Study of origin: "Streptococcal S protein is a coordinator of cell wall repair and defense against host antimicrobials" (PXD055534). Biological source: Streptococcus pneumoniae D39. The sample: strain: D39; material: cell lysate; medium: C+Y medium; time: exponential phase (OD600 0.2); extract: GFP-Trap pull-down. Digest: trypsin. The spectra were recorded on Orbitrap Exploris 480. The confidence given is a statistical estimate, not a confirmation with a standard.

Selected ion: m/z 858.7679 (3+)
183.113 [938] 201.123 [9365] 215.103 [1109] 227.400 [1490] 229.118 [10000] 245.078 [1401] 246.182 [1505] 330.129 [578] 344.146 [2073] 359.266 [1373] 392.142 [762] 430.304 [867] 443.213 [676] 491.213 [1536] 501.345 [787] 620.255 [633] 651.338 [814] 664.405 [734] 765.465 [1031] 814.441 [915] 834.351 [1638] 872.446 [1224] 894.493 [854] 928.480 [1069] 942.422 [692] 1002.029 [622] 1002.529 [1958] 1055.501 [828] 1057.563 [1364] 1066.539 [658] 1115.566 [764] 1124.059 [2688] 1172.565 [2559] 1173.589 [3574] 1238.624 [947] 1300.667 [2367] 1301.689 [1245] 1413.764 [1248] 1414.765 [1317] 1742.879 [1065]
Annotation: 246.182 y(2) | 359.266 y(3) | 430.304 y(4) | 501.345 y(5) | 664.405 y(6) | 765.465 y(7) | 894.493 y(8) | 1057.563 y(9) | 1172.565 y(10) | 1300.667 y(11) | 1413.764 y(12) | 814.441 y(14)^2+ | 1742.879 y(15) | 928.480 y(16)^2+ | 1002.029 y(17)^2+ | 1066.539 y(18)^2+ | 1124.059 y(19)^2+ | 1173.589 y(20)^2+ | 229.118 b(2) | 443.213 b(4) | 1115.566 y(19)-17^2+ | 201.123 a(2) | 215.103 internal VD | 245.078 internal DE | 330.129 internal DDV | 344.146 internal EVD | 491.213 internal VDEF | 1414.765 y(12) M+1
Proposed peptides:
1. VEVDEFLDDVIKDYETYAALVK, 0.99
Chemical formula: C118H180N24O40
Mass error: +1.2 ppm
Explained intensity: 80%
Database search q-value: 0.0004
Protein match: Cell cycle protein GpsB (gpsB, Q04M95)
Observed mass: 2573.282 Da
Order not shown by the fragments: V1-E2, D9-V10, V21-K22